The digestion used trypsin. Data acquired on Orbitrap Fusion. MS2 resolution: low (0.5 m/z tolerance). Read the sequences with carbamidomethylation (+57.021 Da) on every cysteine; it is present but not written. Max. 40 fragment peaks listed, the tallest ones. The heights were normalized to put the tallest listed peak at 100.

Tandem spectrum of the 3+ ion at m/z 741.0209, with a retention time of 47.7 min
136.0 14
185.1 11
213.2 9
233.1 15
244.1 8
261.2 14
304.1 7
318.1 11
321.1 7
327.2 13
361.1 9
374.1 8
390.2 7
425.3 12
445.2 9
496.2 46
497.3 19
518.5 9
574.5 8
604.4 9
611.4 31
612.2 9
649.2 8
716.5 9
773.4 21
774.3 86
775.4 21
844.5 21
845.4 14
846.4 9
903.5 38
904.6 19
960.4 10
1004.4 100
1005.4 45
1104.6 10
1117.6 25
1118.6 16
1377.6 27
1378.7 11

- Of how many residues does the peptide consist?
  The peptide has 19 residues.

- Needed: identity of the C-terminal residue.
  Arginine, symbol R.

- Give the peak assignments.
  425.3 [y3 +SYR], 496.2 [y4 +A], 611.4 [y5 +D], 774.3 [y6 +Y], 903.5 [y7 +E], 1004.4 [y8 +T], 1117.6 [y9 +I], 1377.6 [y11 +PY], 213.2 [b2 +VL], 327.2 [b3 +N], 773.4 [b7], 844.5 [b8 +A], 1104.6 [b10 +PY], 321.1 [y2-NH3], 185.1 [a2], 136.0 [imm Y], 497.3 [y4 isotope], 612.2 [y5 isotope], 775.4 [y6 isotope], 845.4 [b8 isotope], 904.6 [y7 isotope], 1005.4 [y8 isotope], 1118.6 [y9 isotope], 1378.7 [y11 isotope]

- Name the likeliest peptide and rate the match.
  {"VLNEPGYAPYITEYDASYR": "99%"}

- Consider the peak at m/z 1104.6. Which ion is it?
  m/z 1104.6 is due to b10, that is, the first 10 residues (VLNEPGYAPY), charge 1+.

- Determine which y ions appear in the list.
  y3, y4, y5, y6, y7, y8, y9 and y11.